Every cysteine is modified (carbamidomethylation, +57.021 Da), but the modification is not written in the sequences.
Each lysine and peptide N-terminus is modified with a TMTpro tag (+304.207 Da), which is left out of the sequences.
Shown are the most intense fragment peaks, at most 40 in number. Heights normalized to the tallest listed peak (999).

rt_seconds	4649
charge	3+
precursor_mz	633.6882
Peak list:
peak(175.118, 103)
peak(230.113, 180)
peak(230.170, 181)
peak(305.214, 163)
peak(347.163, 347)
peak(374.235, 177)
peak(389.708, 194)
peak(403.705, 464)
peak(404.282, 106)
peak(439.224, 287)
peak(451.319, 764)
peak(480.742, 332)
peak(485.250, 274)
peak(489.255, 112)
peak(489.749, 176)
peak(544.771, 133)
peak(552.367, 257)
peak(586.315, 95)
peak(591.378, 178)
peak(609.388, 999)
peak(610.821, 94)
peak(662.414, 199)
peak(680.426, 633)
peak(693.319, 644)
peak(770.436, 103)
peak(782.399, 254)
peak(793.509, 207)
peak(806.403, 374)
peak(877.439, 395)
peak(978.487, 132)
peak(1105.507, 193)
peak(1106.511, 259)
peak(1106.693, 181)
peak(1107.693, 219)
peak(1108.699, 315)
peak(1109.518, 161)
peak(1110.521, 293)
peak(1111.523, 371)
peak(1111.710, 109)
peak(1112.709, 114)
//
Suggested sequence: CP[+15.9949]DIATQLAGTK (75%)
Explained peaks: 230.113 is int(TQ), 305.214 is intact tag, 451.319 is y(1), 552.367 is y(2), 591.378 is y(3)-H2O, 609.388 is y(3), 662.414 is y(4)-H2O, 680.426 is y(4), 693.319 is b(3), 793.509 is y(5), 806.403 is b(4), 877.439 is b(5), 978.487 is b(6)

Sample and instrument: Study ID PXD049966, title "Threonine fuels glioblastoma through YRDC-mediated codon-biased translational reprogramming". Sample from Homo sapiens. For digestion, trypsin was used. Instrument: Orbitrap Fusion Lumos, HCD.